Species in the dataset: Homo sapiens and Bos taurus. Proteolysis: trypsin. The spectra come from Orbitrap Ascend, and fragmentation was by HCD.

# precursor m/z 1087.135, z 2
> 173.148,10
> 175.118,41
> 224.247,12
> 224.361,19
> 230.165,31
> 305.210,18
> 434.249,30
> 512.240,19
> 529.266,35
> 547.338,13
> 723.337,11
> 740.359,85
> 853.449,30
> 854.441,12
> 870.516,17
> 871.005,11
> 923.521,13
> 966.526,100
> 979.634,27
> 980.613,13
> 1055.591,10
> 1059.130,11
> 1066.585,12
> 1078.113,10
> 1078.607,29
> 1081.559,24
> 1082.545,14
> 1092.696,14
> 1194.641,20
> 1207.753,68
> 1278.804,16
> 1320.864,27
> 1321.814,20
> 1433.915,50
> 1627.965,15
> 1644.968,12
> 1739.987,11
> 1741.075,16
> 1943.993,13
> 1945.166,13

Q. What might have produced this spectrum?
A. {"[TMTpro]-ELK[TMTpro]IDIIPNPQER": 0.99}

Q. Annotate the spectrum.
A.
966.526 → y8
740.359 → y6
1207.753 → b5
1433.915 → b7
175.118 → y1
529.266 → y4
434.249 → b1
853.449 → y7
1078.607 → p-17(2+)
979.634 → b3
1081.559 → y9
1194.641 → y10
512.240 → y4-17
305.210 → intact tag
870.516 → y12(2+)
1627.965 → b9-17
547.338 → b2
723.337 → y6-17

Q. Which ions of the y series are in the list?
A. y1, y4, y6, y7, y8, y9, y10 and y12.

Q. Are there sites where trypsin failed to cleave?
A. After K3; 1 in total.

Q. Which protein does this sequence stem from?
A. Heat shock protein HSP 90-beta (HSP90AB1, P08238, Homo sapiens), residues 70 to 82; number of other genes with the same peptide: 3.